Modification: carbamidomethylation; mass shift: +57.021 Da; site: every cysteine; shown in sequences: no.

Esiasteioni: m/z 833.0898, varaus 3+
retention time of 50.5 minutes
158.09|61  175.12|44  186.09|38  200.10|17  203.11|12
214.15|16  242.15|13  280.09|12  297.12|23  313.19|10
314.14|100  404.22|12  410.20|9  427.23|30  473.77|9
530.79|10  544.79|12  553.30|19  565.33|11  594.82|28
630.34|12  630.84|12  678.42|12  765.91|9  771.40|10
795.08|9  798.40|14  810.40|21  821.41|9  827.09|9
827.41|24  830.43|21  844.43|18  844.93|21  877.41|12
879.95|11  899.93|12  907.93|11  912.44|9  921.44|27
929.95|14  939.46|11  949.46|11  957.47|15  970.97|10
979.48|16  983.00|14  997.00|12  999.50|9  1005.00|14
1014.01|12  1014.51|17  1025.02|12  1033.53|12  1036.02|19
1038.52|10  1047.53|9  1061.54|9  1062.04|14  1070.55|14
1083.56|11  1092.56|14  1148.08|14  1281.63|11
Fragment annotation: no ion series assigned
Matches: no peptide assigned

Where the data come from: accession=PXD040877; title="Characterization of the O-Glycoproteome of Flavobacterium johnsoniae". Sample species: Flavobacterium johnsoniae UW101. The sample: strain: UW101; material: soluble fraction; extract: SDS-PAGE gel bands, trypsin digest. Digested with trypsin. The instrument used was Orbitrap Fusion Lumos.